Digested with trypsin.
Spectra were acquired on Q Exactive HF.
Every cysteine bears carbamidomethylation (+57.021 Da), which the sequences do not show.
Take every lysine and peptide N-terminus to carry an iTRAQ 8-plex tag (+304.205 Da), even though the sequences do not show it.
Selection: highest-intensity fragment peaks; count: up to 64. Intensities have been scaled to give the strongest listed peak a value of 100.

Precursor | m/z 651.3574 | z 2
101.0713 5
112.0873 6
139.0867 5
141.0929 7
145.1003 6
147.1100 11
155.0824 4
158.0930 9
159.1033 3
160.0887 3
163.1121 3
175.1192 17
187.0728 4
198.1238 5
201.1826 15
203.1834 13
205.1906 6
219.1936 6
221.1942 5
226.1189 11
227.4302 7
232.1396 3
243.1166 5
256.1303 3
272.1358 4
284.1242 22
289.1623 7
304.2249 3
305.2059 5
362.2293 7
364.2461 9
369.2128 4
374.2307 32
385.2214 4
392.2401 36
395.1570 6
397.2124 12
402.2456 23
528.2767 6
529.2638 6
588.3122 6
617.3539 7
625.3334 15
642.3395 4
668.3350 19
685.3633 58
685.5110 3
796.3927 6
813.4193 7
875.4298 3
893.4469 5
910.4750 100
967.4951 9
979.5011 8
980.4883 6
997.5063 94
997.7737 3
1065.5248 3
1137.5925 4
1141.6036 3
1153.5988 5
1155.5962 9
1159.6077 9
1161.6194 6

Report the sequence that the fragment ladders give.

The precursor at m/z 651.3574, charge 2+, has a neutral mass of 1300.700 Da.

y ladder from the C-terminus, baseline water + proton = 19.018:
y1 175.1192: +156.1014 = R
y2 232.1396: +57.0204 = G
y3 289.1623: +57.0227 = G
y4 402.2456: +113.0833 = L/I
y? 588.3122: +186.0666 = possibly W, or A + D, or E + G (order not shown)
y? 685.3633: +97.0511 = P
y? 813.4193: +128.0560 = Q
y? 910.4750: +97.0557 = P
Step from the last y ion to MH+: 391.23 = S with the terminal +304.21

b ions: N-terminus first, starting mass one proton (1.007):
b1 392.2401: +391.2328 = S with the terminal +304.21
b3 617.3539: +225.1138 = possibly P + Q (order not shown)

These steps get as far as SPQP[186.0666]LGGR, leaving the gaps open. Leu and Ile weigh the same, so both are written L.

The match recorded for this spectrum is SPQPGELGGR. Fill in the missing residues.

The gap of 186.0666 is GE, calculated 186.064.
Calculated mass 1300.704 Da; observed 1300.700 Da.

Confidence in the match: confident, 99%
Assignments: 175.12: y1; 232.14: y2; 289.16: y3; 402.25: y4; 588.31: y6; 685.36: y7; 813.42: y8; 910.48: y9; 392.24: b1; 617.35: b3; 158.09: y1-NH3; 272.14: y3-NH3; 385.22: y4-NH3; 668.34: y7-NH3; 796.39: y8-NH3; 893.45: y9-NH3; 364.25: a1; 155.08: PG internal; 187.07: GE internal; 198.12: PQ-CO internal; 226.12: PQ internal; 284.12: PGE internal; 101.07: Q immonium; 112.09: R-NH3 immonium